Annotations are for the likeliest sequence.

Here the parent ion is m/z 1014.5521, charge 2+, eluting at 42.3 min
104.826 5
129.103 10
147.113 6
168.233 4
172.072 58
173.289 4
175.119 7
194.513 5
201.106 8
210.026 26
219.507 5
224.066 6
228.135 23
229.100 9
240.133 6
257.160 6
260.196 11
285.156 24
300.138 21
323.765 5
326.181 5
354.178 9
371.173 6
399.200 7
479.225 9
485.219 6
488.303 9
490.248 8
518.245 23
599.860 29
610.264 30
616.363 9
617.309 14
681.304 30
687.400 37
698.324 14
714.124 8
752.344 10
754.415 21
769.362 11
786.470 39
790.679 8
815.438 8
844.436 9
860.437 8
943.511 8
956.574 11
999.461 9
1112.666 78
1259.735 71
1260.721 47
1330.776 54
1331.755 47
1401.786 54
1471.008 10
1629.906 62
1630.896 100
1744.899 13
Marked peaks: 147.113 = y1+; 260.196 = y2+; 488.303 = y4+; 616.363 = y5+; 687.400 = y6+; 786.470 = y7+; 956.574 = y9+; 1112.666 = y11+; 1259.735 = y12+; 1330.776 = y13+; 1401.786 = y14+; 1629.906 = y16+; 172.072 = b2+; 285.156 = b3+; 399.200 = b4+; 698.324 = b7+; 769.362 = b8+; 129.103 = y1-H2O+; 479.225 = b5-NH3+; 610.264 = b6-NH3+; 681.304 = b7-NH3+; 752.344 = b8-NH3+; 257.160 = a3+; 201.106 = internal PM-CO; 228.135 = internal NL; 229.100 = internal PM; 300.138 = internal PMA; 371.173 = internal PMAA; 518.245 = internal PMAAF; 617.309 = internal PMAAFV; 1630.896 = y16+ M+1
Sequence: GNLNPMAAFVGGIVAQEVIK
ID confidence: very high, 99%
Could also be: n/a
PTMs: none; Chemical formula: C91H150N24O26S; Intensity explained: 72%; Protein: E1 ubiquitin-activating enzyme (ACA1_261410, L8GHQ6); Precursor neutral mass: 2027.090 Da; Residues whose order the peaks leave open: G1-N2, P5-M6, V10-G11, G12-I13, E17-V18

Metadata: The sample was obtained from Acanthamoeba castellanii str. Neff. Recorded for this sample: strain: Neff; material: purified mature cyst walls. Enzymatic digestion was performed using trypsin.